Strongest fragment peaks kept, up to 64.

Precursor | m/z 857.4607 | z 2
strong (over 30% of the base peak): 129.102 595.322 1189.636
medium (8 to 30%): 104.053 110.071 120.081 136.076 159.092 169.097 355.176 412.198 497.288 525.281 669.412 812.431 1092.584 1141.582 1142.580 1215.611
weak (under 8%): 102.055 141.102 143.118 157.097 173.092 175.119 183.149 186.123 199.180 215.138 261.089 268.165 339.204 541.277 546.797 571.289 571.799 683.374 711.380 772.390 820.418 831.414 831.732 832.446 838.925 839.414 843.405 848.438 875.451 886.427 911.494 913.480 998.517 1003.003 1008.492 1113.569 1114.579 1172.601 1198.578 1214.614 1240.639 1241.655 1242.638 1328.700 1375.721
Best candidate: GIPAWPPYYPLGLNR
Posterior probability: 0.99
Modifications: none; Chemical formula: C84H120N20O19; Calculated mass: 1712.9039 Da; Precursor mass error: +1.7 ppm; Bond coverage: 7 of 14; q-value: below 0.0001; Taxon: Akkermansia muciniphila; Neutral mass: 1712.907 Da; Residues the ladder does not order: G1-P3, P7-Y9, L11-N14
Fragment annotation:
immonium Y: 136.076
internal-PA-CO: 141.102
a2: 143.118
immonium W: 159.092
internal-PA: 169.097
y1: 175.119
b3: 268.165
b4: 339.204
internal-PAW: 355.176
a5: 497.288
b5: 525.281
y9²⁺: 546.797
y10²⁺: 595.322
y6: 669.412
y9: 1092.584
a10: 1114.579
b10: 1142.580
y10-NH3: 1172.601
y10: 1189.636
y11: 1375.721
Probable second peptide in the scan: ELRNAVETLDVITSDVTGIHATGR [z=3] - b7 812.431, b8 913.480, y11 1113.569, b10 1141.582, y12 1214.614

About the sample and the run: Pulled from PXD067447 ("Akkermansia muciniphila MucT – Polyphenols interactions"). The biological source of the sample is Akkermansia muciniphila ATCC BAA-835. Sample details: strain: MucT (ATCC BAA-835); material: cells; medium: basal medium; treatment: vehicle control; time: 21 h. Protease used: trypsin. Tandem mass spectra were obtained on Orbitrap Exploris 480 by means of HCD fragmentation.